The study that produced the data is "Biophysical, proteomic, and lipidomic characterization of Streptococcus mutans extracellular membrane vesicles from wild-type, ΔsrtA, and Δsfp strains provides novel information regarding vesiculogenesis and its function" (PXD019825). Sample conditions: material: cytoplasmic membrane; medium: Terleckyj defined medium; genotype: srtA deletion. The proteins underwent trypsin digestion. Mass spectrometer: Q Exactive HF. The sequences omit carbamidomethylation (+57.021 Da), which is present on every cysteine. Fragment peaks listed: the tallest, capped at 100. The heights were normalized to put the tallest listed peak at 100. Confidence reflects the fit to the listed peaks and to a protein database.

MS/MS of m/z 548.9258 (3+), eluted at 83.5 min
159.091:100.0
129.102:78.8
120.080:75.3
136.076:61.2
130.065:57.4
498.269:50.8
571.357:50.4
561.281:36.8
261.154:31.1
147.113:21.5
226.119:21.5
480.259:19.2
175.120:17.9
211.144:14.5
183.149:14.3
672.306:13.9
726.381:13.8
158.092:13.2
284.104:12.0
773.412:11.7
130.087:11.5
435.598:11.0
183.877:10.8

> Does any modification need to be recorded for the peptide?
No reportable modification.

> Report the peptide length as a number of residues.
The peptide has 13 residues.

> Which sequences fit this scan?
  LPWTLDNDENWNK	99%

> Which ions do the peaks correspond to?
{"129.102": "y1-H2O", "130.087": "y1-NH3", "147.113": "y1", "159.091": "W immonium", "183.149": "a2", "211.144": "b2", "261.154": "y2", "480.259": "b4-H2O", "498.269": "b4", "561.281": "y4", "672.306": "y5-H2O", "726.381": "b6"}

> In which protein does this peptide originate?
SdpI family protein (IGS65_000535, A0AAX1K505), residues 146 to 158.